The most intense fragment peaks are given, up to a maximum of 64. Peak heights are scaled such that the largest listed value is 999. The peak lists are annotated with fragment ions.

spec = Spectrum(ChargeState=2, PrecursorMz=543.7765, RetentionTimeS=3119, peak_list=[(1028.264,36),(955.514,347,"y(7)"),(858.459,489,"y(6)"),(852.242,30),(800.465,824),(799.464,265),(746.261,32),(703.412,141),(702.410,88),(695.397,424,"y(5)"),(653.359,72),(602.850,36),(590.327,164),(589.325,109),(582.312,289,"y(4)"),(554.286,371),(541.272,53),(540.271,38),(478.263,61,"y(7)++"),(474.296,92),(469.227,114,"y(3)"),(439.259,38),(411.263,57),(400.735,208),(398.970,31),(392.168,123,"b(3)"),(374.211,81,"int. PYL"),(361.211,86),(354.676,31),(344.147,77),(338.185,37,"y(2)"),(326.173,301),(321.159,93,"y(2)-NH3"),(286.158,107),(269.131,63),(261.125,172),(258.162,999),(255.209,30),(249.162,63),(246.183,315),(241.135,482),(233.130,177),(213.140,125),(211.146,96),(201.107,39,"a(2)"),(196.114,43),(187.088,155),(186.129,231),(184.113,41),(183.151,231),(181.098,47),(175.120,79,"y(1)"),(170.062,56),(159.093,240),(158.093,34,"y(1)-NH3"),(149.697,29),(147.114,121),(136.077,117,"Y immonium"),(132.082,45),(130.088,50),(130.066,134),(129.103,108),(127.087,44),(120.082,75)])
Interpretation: MPYLLMYR
Probability correct: 0.99
Not ruled out: nothing close
Formula: C51H79N11O11S2
Monoisotopic mass: 1085.5402 Da
Matched intensity: 24%
Bonds covered: 7 of 7
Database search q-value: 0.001
Protein match: ubiquitinyl hydrolase 1 (LOC113501340, A0A7E5WC24)
Precursor neutral mass: 1085.538 Da

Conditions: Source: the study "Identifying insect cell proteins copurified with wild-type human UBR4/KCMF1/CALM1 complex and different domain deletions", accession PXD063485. Taxon: Trichoplusia ni. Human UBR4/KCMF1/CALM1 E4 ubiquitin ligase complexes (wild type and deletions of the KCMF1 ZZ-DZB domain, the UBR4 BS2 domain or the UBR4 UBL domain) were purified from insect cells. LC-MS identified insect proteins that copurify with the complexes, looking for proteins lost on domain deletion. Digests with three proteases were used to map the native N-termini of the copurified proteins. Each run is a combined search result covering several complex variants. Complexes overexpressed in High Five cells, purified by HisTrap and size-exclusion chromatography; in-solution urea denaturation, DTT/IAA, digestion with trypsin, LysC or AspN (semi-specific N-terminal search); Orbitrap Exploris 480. Sample details: strain: High Five cells; material: purified recombinant human UBR4/KCMF1/CALM1 complex with copurified insect proteins; extract: HisTrap affinity and size-exclusion purification. Protein cleavage by trypsin. Instrument: Orbitrap Exploris 480, HCD.